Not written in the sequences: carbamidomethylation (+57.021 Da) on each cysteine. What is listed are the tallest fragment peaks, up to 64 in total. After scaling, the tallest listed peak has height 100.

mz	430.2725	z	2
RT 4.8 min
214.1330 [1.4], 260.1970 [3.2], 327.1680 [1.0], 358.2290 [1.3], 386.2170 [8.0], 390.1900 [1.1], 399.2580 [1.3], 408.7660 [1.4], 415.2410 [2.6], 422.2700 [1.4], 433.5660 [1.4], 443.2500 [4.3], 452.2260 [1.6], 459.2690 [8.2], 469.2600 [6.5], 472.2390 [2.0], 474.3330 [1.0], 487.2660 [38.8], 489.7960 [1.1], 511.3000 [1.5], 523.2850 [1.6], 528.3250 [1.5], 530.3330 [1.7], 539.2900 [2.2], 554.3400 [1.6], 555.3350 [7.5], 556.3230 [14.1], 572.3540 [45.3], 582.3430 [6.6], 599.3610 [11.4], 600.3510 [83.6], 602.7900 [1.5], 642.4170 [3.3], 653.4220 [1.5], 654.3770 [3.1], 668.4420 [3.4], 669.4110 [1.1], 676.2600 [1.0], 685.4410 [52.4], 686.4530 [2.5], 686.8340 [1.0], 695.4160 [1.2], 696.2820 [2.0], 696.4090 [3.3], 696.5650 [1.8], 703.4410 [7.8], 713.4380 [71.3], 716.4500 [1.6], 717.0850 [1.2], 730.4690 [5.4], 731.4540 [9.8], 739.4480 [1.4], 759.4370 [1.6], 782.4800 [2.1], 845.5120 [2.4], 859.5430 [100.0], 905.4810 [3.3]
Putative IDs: {"RTQTLLK": "probable"}
Mods: none | Calculated monoisotopic mass: 858.5287 Da | Precursor mass error: +2.0 ppm | Intensity explained: 79% | Bonds covered: 5 of 6 | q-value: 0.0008 | Observed mass: 858.530 Da | Order not fixed by the main ion series: T2-Q3
Peak assignments: 260.1970 y2 | 474.3330 y4 | 703.4410 y6 | 386.2170 b3 | 487.2660 b4 | 600.3510 b5 | 713.4380 b6 | 469.2600 b4-H2O | 582.3430 b5-H2O | 696.4090 b6-NH3 | 459.2690 a4 | 572.3540 a5 | 685.4410 a6 | 859.5430 p

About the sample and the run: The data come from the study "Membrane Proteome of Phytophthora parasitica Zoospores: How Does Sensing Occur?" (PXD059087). The biological source of the sample is Phytophthora nicotianae. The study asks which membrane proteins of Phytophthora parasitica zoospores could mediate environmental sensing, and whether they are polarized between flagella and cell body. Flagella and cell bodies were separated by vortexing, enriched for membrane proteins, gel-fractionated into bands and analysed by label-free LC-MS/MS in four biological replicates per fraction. Conditions of this sample: material: zoospore flagella membrane fraction; time: zoospore stage; medium: V8 liquid medium, then 2% water agar for 7 days, zoospores released in water; extract: membrane-enriched (Mem-PER), SDS-PAGE gel band in-gel tryptic digest. Digestion: trypsin. Mass spectrometer: timsTOF Pro.